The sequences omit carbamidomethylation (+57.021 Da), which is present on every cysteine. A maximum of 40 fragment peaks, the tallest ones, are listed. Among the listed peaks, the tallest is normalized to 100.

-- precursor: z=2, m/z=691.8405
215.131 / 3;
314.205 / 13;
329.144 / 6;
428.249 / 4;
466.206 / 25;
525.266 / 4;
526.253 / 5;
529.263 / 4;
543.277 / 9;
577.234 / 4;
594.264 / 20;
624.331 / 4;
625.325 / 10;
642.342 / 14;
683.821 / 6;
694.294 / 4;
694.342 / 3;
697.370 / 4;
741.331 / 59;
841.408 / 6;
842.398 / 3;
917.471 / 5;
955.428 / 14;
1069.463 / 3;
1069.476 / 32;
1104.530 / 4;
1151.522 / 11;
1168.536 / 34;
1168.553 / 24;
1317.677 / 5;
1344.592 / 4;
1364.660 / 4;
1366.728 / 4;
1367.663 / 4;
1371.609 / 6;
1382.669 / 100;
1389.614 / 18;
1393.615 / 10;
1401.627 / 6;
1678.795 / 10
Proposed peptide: TIVNDVFQGSM[+15.9949]R (0.99)
Modifications: oxidation on M11; Chemical formula: C58H95N17O20S; Calculated monoisotopic mass: 1381.6660 Da; Intensity explained: 71%; Cleavages seen: 7 of 11; From protein: Ubiquitin carboxyl-terminal hydrolase 39 (Usp39, Q3TIX9); Protein positions: 342-353; Taxon: Mus musculus
Peak identities: 314.21 = b3; 329.14 = int. VND; 428.25 = b4; 466.21 = y4; 525.27 = b5-18; 526.25 = b5-17; 543.28 = b5; 577.23 = y5-17; 594.26 = y5; 624.33 = b6-18; 642.34 = b6; 741.33 = y6; 917.47 = b8; 955.43 = y8; 1069.48 = y9; 1151.52 = y10-17; 1168.54 = y10; 1382.67 = precursor

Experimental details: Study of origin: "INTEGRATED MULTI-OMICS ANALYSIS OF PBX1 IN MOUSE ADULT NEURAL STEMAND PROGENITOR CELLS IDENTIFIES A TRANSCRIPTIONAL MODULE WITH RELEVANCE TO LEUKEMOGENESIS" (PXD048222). Source organism: Mus musculus. The proteins had been digested by trypsin. Instrument used: timsTOF Pro 2. Where isotope peaks gave a fragment's charge, it was converted to its singly charged m/z.